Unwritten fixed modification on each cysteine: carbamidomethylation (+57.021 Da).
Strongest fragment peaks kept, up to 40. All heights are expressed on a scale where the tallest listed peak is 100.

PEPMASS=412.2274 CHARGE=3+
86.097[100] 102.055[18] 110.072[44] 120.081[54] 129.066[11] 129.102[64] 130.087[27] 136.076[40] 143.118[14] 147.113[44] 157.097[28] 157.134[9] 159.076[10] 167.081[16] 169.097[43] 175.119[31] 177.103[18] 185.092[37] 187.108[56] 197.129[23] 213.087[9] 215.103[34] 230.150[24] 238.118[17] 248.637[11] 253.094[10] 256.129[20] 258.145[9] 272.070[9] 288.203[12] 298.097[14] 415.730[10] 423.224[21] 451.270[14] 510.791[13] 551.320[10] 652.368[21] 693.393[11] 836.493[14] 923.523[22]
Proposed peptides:
1) VDPSAITKFEK: 99%
Chemical formula: C56H91N13O18 | Mass error: -0.1 ppm | Matched intensity: 67% | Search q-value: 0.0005 | Species: Caenorhabditis elegans | Observed mass: 1233.660 Da
Peak assignments: 86.10 immonium L/I | 129.10 y1-H2O+ | 187.11 a2+ | 120.08 immonium F | 147.11 y1+ | 185.09 int PS | 215.10 b2+ | 157.10 int PS-CO | 130.09 y1-NH3+ | 230.15 int TK | 923.52 y8+ | 652.37 y5+ | 423.22 y3+ | 256.13 int PSA | 102.06 immonium E | 238.12 int PSA-H2O | 167.08 int PS-H2O | 836.49 y7+ | 510.79 y9++ | 551.32 y4+ | 159.08 int SA | 258.15 y2-H2O+ | 213.09 int DP

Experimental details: Organisms in this study: Caenorhabditis elegans and Homo sapiens. Proteolysis: trypsin. Measured on Q Exactive HF (HCD).